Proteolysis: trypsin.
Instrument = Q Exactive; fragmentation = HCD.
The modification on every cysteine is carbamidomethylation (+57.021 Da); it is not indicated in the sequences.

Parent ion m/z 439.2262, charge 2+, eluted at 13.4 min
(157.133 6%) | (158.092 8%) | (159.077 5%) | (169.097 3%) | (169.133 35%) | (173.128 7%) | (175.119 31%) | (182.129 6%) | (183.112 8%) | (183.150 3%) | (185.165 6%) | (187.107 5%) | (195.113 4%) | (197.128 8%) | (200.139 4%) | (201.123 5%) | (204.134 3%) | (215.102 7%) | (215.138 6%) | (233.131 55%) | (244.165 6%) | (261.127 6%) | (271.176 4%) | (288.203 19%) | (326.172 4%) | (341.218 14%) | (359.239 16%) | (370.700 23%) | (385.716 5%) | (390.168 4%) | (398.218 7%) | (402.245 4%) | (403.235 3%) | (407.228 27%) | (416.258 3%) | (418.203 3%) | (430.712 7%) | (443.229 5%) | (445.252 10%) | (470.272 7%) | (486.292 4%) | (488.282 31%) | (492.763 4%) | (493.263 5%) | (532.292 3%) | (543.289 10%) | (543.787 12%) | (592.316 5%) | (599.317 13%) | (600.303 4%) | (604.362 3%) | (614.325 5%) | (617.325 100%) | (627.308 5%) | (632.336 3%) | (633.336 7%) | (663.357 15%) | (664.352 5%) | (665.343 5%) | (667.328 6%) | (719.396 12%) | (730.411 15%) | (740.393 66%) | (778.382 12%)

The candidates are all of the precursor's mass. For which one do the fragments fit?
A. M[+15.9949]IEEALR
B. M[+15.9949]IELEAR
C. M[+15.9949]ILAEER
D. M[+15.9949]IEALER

M[+15.9949]IEEALR, candidate A. A count of matched b and y ions gives 8 for A, 6 for B, 5 for C and 6 for D.

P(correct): 99%
Marked peaks:
| m/z | ion |
|---|---|
| 158.09 | y1-17 |
| 175.12 | y1 |
| 197.13 | b2-64 |
| 233.13 | a2 |
| 261.13 | b2 |
| 271.18 | y2-17 |
| 288.20 | y2 |
| 326.17 | b3-64 |
| 359.24 | y3 |
| 390.17 | b3 |
| 407.23 | p-64(2+) |
| 430.71 | p-17(2+) |
| 470.27 | y4-18 |
| 488.28 | y4 |
| 599.32 | y5-18 |
| 600.30 | y5-17 |
| 617.33 | y5 |
| 730.41 | y6 |